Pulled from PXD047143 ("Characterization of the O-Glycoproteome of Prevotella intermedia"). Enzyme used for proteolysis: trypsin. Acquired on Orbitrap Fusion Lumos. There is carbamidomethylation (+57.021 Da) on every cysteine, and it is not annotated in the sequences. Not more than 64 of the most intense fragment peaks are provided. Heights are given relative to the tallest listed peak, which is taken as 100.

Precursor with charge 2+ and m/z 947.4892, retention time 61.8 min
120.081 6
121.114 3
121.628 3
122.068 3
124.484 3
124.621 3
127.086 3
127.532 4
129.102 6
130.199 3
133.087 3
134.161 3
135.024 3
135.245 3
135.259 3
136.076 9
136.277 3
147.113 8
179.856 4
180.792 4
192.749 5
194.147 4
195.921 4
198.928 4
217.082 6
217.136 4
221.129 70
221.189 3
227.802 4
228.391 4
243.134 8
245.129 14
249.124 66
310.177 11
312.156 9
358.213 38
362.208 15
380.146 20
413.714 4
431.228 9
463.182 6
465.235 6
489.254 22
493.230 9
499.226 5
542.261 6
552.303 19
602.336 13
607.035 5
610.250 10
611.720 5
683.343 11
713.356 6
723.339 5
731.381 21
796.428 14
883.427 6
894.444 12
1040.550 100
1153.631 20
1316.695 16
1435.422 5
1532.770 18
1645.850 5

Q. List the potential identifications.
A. TFISEYIPFLMLEYK
Assignment confidence: 0.99

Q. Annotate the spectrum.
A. y8 at 1040.550; a2 at 221.129; b2 at 249.124; int(IPF) at 358.213; int(PFLM) at 489.254; int(PFLMLE) at 731.381; int(SEY) at 380.146; y9 at 1153.631; y4 at 552.303; y12 at 1532.770; y10 at 1316.695; b3 at 362.208; int(PF) at 245.129; y6 at 796.428; int(PFLML) at 602.336; y2 at 310.177; y5 at 683.343; Y immonium at 136.076; b4-H2O at 431.228; int(ISEY) at 493.230; y1 at 147.113; int(LE) at 243.134; F immonium at 120.081; y1-H2O at 129.102; int(SE) at 217.082; y13 at 1645.850; b6-H2O at 723.339

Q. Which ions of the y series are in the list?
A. y1, y2, y4, y5, y6, y8, y9, y10, y12 and y13.

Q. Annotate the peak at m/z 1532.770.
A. The peak at m/z 1532.770 is the ion y12, which here means the last 12 residues (SEYIPFLMLEYK), charge 1+.